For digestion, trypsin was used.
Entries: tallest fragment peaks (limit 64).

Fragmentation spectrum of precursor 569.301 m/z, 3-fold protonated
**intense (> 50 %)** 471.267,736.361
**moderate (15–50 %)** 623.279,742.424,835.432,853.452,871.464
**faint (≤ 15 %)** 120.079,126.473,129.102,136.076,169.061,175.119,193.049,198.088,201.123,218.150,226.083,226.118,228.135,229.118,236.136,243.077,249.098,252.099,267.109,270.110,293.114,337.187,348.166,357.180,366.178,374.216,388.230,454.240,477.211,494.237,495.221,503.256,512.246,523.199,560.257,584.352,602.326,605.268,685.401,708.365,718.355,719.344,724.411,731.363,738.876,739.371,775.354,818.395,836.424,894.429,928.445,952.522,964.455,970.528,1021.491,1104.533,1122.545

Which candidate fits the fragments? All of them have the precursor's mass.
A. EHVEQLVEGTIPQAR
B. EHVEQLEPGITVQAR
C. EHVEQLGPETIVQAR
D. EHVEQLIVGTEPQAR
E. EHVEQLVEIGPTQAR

A fits best. Match counts for b and y ions: 17 for A, 8 for B, 8 for C, 10 for D and 12 for E.

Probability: 99%
Explained peaks: 175.119: y1, 201.123: internal-VE-CO, 226.118: internal-PQ, 229.118: internal-VE, 236.136: y4++, 249.098: b2-H2O, 267.109: b2, 348.166: b3-H2O, 357.180: internal-VEQ, 366.178: b3, 374.216: y3, 454.240: y4-NH3, 471.267: y4, 477.211: b4-H2O, 494.237: internal-HVEQ, 495.221: b4, 584.352: y5, 605.268: b5-H2O, 623.279: b5, 685.401: y6, 708.365: a6, 718.355: b6-H2O, 719.344: b6-NH3, 724.411: y7-H2O, 736.361: b6, 742.424: y7, 818.395: b7-NH3, 835.432: b7, 853.452: y8-H2O, 871.464: y8, 952.522: y9-H2O, 970.528: y9, 1021.491: b9, 1104.533: b10-H2O, 1122.545: b10